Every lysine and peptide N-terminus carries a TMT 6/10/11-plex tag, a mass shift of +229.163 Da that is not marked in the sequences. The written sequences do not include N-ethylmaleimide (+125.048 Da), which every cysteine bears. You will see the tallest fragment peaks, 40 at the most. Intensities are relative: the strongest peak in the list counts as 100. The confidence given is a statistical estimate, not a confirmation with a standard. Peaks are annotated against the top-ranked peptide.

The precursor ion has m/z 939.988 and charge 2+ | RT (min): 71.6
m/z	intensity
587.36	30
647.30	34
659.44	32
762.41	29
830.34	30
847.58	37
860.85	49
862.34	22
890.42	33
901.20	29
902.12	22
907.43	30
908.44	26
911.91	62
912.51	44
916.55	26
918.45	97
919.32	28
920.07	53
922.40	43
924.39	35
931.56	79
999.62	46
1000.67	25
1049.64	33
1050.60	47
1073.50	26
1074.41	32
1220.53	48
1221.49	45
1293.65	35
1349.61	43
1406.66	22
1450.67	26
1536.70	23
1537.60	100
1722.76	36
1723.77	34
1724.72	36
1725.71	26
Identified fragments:
y4+: 587.36
y6+ +NE: 830.34
y7+ +A: 901.20
y9+ +TA: 1073.50
y10+ +F: 1220.53
y13+ +STQ: 1536.70
b4+: 659.44
b6+ +FT: 907.43
b8+ +AA: 1049.64
b6-NH3+: 890.42
y7+ iso1: 902.12
y10+ iso1: 1221.49
Assignment: LSTQFTAANELACR [0.99]
PTMs: only the fixed ones | Theoretical neutral mass: 1877.9508 Da | Explained intensity: 24% | Bond coverage: 7 of 13 | Species: Mus musculus

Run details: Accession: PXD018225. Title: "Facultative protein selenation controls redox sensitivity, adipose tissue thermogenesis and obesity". The specimen is from Mus musculus. The sample was digested using trypsin. The spectra come from LTQ Orbitrap Velos, and fragmentation was by CID. MS2 resolution: low (0.5 m/z tolerance).